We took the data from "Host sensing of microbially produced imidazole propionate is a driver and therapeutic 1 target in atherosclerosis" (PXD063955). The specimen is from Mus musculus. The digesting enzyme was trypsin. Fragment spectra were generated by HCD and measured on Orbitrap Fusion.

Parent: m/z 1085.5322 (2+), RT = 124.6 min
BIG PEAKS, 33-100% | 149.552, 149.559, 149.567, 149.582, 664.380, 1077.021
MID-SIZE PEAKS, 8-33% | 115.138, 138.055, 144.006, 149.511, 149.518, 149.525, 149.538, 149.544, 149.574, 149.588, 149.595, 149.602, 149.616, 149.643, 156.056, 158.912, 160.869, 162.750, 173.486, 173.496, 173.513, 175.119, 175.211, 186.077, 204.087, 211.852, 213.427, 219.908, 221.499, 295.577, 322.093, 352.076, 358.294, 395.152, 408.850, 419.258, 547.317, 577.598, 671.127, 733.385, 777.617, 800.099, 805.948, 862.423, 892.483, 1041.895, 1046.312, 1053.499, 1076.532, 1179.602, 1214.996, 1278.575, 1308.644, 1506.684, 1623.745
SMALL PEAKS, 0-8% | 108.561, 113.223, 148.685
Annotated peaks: 175.119 y1 | 664.380 y5 | 892.483 y7 | 1179.602 y10 | 1308.644 y11 | 1623.745 y14 | 419.258 b1 | 547.317 b2 | 733.385 b4 | 862.423 b5 | 1278.575 b9 | 1506.684 b11 | 1076.532 p-H2O++ | 1077.021 p-NH3++
Candidate sequences:
#1 (+304.21)-NQGEEEGTEIDTLQFR, probability 99%
Precursor mass error: -0.6 ppm | Intensity explained: 29% | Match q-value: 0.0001 | From protein: DNA-directed RNA polymerases I and III subunit RPAC1 (Polr1c, P52432) | Species: Mus musculus